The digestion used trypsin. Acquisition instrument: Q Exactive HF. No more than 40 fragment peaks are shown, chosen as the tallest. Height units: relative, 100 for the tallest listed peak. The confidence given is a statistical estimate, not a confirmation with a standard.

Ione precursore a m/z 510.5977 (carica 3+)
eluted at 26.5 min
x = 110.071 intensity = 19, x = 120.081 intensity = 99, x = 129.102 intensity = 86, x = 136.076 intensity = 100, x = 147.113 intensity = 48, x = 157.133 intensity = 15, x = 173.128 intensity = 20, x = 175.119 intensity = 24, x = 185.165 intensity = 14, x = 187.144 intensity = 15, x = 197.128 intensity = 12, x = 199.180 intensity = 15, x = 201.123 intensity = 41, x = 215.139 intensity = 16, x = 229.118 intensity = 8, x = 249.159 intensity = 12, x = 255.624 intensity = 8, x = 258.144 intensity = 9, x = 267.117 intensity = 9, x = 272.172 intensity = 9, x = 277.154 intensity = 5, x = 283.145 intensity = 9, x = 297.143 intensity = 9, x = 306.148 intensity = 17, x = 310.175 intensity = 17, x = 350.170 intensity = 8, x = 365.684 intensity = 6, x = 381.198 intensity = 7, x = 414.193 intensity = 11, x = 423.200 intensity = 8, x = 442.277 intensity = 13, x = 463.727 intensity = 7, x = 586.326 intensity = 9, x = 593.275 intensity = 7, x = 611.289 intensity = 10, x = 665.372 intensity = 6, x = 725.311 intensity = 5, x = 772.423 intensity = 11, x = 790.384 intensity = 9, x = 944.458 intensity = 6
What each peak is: y1 (147.11), y4 (586.33), b5 (611.29), b5^2+ (306.15), b7^2+ (423.20), b8 (944.46), y1-18 (129.10), b5-18 (593.28), b5-18^2+ (297.14), b7-18^2+ (414.19), b8-18^2+ (463.73), imm H (110.07), imm Y (136.08)
Best match: HLSWSAYVYYLK (90%)
Elemental formula: C76H104N16O18; Monoisotopic mass: 1528.7715 Da; Explained intensity: 45%; Backbone bonds with an ion: 4 of 11; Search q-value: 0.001; Taxon: Bos taurus